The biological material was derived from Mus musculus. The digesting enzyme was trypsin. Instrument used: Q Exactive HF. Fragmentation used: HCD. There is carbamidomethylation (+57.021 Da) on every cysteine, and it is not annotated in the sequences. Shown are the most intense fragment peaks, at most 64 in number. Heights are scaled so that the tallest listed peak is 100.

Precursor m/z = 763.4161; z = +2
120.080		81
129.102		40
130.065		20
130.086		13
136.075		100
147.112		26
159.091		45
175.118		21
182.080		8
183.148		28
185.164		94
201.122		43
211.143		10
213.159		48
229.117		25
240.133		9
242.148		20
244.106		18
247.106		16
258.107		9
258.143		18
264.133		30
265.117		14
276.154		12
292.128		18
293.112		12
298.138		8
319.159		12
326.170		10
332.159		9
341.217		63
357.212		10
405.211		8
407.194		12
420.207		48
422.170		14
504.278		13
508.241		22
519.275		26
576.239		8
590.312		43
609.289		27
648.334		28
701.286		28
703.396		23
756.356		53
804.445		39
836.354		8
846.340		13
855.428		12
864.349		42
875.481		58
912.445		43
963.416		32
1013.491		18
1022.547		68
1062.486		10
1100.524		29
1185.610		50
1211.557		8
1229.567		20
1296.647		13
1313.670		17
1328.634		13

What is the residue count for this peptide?
Peptide length = 14 residues.

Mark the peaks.
y(1) at 147.112, y(3) at 319.159, y(4) at 420.207, y(5) at 519.275, y(6) at 590.312, y(7) at 703.396, y(8) at 804.445, y(9) at 875.481, y(10) at 1022.547, y(11) at 1185.610, y(12) at 1313.670, b(2) at 213.159, b(3) at 341.217, b(4) at 504.278, y(1)-H2O at 129.102, y(1)-NH3 at 130.086, y(12)-NH3 at 1296.647, y(12)-H2O++ at 648.334, a(2) at 185.164, int VT at 201.122, int VTG-H2O at 240.133, int IQ at 242.148, int VTG at 258.143, int QY-CO at 264.133, int QY at 292.128, int ATIA at 357.212, int IQY at 405.211, imm. F at 120.080, imm. Y at 136.075

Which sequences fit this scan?
VIQYFATIAVTGDK
Estimated probability: 0.99
Next best: -
Likely co-fragmented peptide: WGEAGAEYVVESTGVFTTMEK/3 at m/z 764.35, with b(2) at 244.106, y(2) at 276.154, y(3) at 407.194, y(4) at 508.241, y(5) at 609.289, b(7) at 701.286, y(6) at 756.356, y(7) at 855.428, b(8) at 864.349, y(8) at 912.445, b(9) at 963.416, y(9) at 1013.491, b(10) at 1062.486, y(10) at 1100.524, y(11) at 1229.567, y(12) at 1328.634